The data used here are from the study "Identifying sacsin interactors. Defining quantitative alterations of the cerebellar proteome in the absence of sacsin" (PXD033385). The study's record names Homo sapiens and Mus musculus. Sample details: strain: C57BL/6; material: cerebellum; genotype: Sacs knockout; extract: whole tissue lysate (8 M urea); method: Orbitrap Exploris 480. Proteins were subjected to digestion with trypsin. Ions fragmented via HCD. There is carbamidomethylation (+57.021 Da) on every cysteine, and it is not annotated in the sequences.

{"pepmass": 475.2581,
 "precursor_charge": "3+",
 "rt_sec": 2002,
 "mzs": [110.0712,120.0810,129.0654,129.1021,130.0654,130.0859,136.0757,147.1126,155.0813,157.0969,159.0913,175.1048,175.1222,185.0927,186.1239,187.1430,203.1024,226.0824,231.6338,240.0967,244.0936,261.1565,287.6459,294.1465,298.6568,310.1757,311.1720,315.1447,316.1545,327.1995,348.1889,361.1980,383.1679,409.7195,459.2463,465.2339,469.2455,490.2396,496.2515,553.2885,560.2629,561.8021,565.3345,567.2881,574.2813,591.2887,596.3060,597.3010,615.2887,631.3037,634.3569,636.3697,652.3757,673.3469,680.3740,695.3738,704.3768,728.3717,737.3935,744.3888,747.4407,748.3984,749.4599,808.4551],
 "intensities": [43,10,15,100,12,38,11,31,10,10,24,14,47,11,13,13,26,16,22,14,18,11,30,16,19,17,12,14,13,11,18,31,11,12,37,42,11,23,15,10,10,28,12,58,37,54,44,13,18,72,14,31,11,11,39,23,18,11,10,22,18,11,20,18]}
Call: STHGLAILGPENSK
Confidence: 0.99
Calculated monoisotopic mass: 1422.7467 Da
Precursor error: +4.1 ppm
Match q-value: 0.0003
Source protein: Presequence protease, mitochondrial (Pitrm1, Q8K411)
Species: Mus musculus
Observed mass: 1422.752 Da
Order not fixed by the main ion series: S1-G4, P10-E11, N12-S13
Ions assigned:
Imm-H	110.0712
y1-H2O	129.1021
y1-NH3	130.0859
y1	147.1126
y5++	287.6459
y6++	316.1545
y3	348.1889
b4	383.1679
b5	496.2515
b6	567.2881
y5	574.2813
y6	631.3037
a7	652.3757
b7	680.3740
y7	744.3888
Probably mixed in: DGKWQIVHFHR [z=3] - y3 459.2463, y4 596.3060, b5 615.2887, y5 695.3738, b6 728.3717, y6 808.4551